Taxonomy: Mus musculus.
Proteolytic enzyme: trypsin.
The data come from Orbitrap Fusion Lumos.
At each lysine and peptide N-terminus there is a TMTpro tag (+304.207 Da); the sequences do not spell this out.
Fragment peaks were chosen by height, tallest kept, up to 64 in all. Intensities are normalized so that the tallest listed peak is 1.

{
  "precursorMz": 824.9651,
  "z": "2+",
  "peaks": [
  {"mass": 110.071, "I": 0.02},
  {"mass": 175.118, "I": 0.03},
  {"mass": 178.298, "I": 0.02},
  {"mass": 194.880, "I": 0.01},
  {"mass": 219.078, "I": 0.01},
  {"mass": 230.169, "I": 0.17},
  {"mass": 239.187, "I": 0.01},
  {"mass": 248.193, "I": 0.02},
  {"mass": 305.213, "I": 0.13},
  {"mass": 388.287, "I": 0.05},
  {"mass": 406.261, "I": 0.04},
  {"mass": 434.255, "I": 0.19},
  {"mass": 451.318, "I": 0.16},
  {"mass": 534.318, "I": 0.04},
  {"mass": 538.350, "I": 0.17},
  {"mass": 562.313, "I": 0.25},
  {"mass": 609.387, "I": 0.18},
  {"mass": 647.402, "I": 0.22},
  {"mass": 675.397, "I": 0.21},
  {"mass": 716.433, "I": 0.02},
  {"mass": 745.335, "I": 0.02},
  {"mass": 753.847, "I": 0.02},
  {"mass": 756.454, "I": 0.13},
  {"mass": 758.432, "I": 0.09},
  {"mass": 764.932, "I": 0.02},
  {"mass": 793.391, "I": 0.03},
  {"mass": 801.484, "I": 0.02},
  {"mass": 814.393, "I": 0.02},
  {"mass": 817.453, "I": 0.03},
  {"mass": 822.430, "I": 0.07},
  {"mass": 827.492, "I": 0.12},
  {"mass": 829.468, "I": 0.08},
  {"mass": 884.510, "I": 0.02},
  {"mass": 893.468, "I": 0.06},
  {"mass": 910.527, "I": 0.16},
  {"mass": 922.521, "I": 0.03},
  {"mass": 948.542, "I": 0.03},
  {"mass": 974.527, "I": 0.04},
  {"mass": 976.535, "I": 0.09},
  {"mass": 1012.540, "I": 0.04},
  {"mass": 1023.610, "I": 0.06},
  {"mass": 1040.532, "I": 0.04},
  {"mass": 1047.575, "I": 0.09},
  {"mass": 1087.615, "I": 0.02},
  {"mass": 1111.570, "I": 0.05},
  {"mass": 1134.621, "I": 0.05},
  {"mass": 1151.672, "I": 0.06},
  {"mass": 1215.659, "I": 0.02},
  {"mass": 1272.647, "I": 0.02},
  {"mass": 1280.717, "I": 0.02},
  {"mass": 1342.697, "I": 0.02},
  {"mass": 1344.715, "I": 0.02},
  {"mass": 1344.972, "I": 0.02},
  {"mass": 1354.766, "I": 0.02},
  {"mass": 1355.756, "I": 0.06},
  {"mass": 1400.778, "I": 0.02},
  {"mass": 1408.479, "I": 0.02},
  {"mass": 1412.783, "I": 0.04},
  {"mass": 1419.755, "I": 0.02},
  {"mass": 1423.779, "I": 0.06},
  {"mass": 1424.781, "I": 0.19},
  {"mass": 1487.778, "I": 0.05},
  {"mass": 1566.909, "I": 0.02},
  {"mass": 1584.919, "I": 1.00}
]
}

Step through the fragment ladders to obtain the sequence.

Taking the precursor at m/z 824.9651 with its charge of 2+, we get a neutral mass of 1647.916 Da.

We read the y series from the C-terminus, starting from water plus a proton (19.018):
y1 451.318: +432.300 = K(+304.21)
y2 538.350: +87.032 = S
y3 609.387: +71.037 = A
y4 756.454: +147.067 = F
y5 827.492: +71.038 = A
y6 974.527: +147.035 = M(+15.99)
y7 1087.615: +113.088 = L/I
y8 1215.659: +128.044 = Q
From the last y ion up to MH+: 433.26 = E with the terminal +304.21

We read the b series from the N-terminus, starting from a proton (1.007):
b1 434.255: +433.248 = E with the terminal +304.21
b2 562.313: +128.058 = Q
b3 675.397: +113.084 = L/I
b4 822.430: +147.033 = M(+15.99)
b5 893.468: +71.038 = A
b6 1040.532: +147.064 = F
b7 1111.570: +71.038 = A
From the final b ion to the full peptide (MH+, water subtracted): 519.34 = a gap that fits K(+304.21) + S (order open)

So the match is EQIM(ox)AFASK, and its mass works out to 1647.915 Da. Telling L from I takes more than these masses.

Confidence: 0.99
Explained peaks:
* 562.313 = b2+
* 647.402 = a3+
* 675.397 = b3+
* 434.255 = b1+
* 609.387 = y3+
* 538.350 = y2+
* 910.527 = y6-CH4SO+
* 451.318 = y1+
* 756.454 = y4+
* 305.213 = cleaved tag
* 827.492 = y5+
* 758.432 = b4-CH4SO+
* 1047.575 = b7-CH4SO+
* 976.535 = b6-CH4SO+
* 829.468 = b5-CH4SO+
* 822.430 = b4+
* 893.468 = b5+
* 1023.610 = y7-CH4SO+
* 1151.672 = y8-CH4SO+
* 1111.570 = b7+
* 406.261 = a1+
* 534.318 = a2+
* 1040.532 = b6+
* 1012.540 = a6+
* 974.527 = y6+
* 1215.659 = y8+
* 1087.615 = y7+